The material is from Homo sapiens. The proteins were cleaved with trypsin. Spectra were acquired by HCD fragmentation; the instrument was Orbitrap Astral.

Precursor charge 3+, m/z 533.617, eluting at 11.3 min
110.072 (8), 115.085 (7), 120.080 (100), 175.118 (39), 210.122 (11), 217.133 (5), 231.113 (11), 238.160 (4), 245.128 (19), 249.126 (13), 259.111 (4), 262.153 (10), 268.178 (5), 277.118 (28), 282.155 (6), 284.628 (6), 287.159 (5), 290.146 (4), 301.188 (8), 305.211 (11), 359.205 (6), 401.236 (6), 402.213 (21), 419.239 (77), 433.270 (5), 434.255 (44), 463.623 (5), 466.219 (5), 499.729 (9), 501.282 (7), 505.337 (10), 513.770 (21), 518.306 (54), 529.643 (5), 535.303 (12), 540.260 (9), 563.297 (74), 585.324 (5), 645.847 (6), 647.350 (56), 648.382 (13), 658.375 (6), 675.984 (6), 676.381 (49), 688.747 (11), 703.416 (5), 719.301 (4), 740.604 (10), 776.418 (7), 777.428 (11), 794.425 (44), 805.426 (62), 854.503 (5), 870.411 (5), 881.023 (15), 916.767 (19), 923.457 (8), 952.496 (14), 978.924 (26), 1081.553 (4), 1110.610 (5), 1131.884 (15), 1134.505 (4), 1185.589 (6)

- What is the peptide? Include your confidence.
  (+304.21)-EELEFEVPFR
Match probability: 0.99
Alternative assignments: none found

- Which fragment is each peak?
  y1+ (175.118) | y3+ (419.239) | y3++ (210.122) | y4+ (518.306) | y5+ (647.350) | y6+ (794.425) | y7+ (923.457) | b1+ (434.255) | b2+ (563.297) | b3+ (676.381) | b4+ (805.426) | b5+ (952.496) | y3-NH3+ (402.213) | y4-NH3+ (501.282) | b3-H2O+ (658.375) | a2+ (535.303) | a3+ (648.382) | a4+ (777.428) | int PF-CO (217.133) | int PF (245.128) | int EF (277.118) | imm. F (120.080) | intact tag (305.211)

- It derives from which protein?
  FACT complex subunit SPT16 (SUPT16H, Q9Y5B9), residues 793 to 802.

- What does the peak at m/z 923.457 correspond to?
  The peak at m/z 923.457 belongs to y7+, i.e. the last 7 residues (EFEVPFR), charge 1+.

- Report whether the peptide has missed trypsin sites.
  None.

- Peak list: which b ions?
  b1, b2, b3, b4 and b5.